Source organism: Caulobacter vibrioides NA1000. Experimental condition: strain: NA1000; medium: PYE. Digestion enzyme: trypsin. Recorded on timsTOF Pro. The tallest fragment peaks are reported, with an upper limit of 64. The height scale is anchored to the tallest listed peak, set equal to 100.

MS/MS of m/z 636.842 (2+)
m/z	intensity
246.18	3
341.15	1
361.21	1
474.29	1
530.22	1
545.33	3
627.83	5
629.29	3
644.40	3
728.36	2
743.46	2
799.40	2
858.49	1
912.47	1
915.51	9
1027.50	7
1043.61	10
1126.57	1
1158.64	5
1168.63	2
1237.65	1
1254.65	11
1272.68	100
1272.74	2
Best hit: NDKGDVVALDVK
Reliability: 0.99
Formula: C54H93N15O20
Calculated monoisotopic mass: 1271.6721 Da
Share of listed intensity explained: 88%
Bond coverage: 11 of 11
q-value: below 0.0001
Source protein: Co-chaperonin GroES (groES, B8H164)
Position in protein: 49-60
Species: Caulobacter vibrioides
What each peak is:
  1272.68 prec
  1043.61 y10
  915.51 y9
  1027.50 b10
  1158.64 y11
  545.33 y5
  644.40 y6
  629.29 b6
  246.18 y2
  743.46 y7
  799.40 b8
  728.36 b7
  361.21 y3
  858.49 y8
  912.47 b9
  474.29 y4
  1126.57 b11
  341.15 b3-NH3
  530.22 b5